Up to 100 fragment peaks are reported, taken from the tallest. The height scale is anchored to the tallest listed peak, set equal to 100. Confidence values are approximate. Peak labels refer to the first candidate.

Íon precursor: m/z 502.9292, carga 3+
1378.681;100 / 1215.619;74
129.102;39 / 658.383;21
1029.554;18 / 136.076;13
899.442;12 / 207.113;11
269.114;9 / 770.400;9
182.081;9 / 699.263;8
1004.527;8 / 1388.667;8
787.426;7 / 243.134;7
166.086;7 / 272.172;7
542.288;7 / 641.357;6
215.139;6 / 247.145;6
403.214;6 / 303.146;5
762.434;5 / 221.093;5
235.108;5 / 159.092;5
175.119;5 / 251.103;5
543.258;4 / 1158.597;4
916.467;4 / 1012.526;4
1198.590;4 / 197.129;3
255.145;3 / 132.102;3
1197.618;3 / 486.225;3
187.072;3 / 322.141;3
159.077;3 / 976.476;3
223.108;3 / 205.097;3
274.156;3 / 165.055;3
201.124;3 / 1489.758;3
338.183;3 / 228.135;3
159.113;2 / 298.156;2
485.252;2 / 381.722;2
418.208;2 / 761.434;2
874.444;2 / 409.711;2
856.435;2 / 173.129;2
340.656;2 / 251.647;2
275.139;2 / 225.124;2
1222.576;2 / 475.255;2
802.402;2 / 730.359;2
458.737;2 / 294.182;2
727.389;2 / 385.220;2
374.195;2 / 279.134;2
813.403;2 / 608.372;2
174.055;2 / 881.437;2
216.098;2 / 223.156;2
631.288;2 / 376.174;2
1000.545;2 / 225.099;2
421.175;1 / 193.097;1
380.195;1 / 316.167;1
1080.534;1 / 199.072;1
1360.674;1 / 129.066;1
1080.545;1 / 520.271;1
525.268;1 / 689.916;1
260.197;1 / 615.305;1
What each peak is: 136.076 immonium Y, 159.077 internal GE-CO, 175.119 y1, 187.072 internal GE, 193.097 internal YG-CO, 215.139 internal EI-CO, 221.093 internal YG, 225.124 internal EI-H2O, 243.134 internal EI, 255.145 y2-NH3, 272.172 y2, 274.156 b2-H2O, 275.139 b2-NH3, 385.220 internal EVR, 403.214 y3, 458.737 y7(2+), 542.288 y4-NH3, 641.357 y5-NH3, 658.383 y5, 770.400 y6-NH3, 787.426 y6, 899.442 y7-NH3, 916.467 y7, 1012.526 y8-NH3, 1029.554 y8, 1158.597 y9, 1197.618 y10-H2O, 1198.590 y10-NH3, 1215.619 y10, 1360.674 y11-H2O, 1378.681 y11
Top hit: KYGEIEEVRMPR 99%
Molecular formula: C65H107N19O20S
Calculated monoisotopic mass: 1505.7660 Da
Precursor mass error: -0.2 ppm
Explained intensity: 59%
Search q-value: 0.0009
Protein: Ras GTPase-activating protein-binding protein gtbp-1 (gtbp-1, Q21351)
Residues: 355-366
Protein's organism: Caenorhabditis elegans
Neutral mass: 1505.766 Da
Termini: one end was not made by the enzyme
Order not fixed by the main ion series: V8-R9

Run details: The sample was taken from Caenorhabditis elegans. Conditions of this sample: strain: syp-4::ha(ie29); gfp::cosa-1(meIs8); genotype: HA-tagged SYP-4, GFP-tagged COSA-1; material: meiotic nuclei from germline; time: young adult (48 hours after L1); medium: peptone-enriched nematode growth medium with E. coli OP50; treatment: bait: anti-HA antibody (SYP-4::HA); extract: anti-HA immunoprecipitation, in-gel digestion. Proteins were digested with chymotrypsin.